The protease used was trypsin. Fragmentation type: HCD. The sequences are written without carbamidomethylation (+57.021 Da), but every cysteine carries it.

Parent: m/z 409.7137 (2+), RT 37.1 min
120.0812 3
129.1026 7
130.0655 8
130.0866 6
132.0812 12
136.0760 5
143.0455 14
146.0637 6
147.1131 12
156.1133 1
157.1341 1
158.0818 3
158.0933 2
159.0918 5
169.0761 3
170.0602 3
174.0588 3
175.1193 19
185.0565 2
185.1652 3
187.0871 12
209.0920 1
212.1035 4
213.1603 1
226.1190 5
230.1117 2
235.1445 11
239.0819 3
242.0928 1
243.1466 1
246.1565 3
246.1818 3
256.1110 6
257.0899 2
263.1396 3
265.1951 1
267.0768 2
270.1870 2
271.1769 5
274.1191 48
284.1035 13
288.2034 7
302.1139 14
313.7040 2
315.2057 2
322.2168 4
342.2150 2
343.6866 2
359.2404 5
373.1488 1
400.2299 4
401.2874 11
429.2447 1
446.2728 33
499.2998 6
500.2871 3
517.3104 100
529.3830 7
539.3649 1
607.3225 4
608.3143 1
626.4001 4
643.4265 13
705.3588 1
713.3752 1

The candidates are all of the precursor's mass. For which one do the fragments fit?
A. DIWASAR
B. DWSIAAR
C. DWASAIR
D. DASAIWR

C, sequence DWASAIR. Ion matches (b and y): 2 for A, 4 for B, 7 for C and 1 for D.

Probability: 99%
Ions assigned: y1 = 175.12, y2 = 288.20, y3 = 359.24, y4 = 446.27, y5 = 517.31, b2 = 302.11, b3 = 373.15, y1-NH3 = 158.09, y2-NH3 = 271.18, y3-NH3 = 342.22, y4-NH3 = 429.24, y5-H2O = 499.30, y5-NH3 = 500.29, y6-NH3++ = 343.69, b2-H2O = 284.10, a2 = 274.12, internal-ASA-H2O = 212.10, internal-ASA = 230.11, imm W = 159.09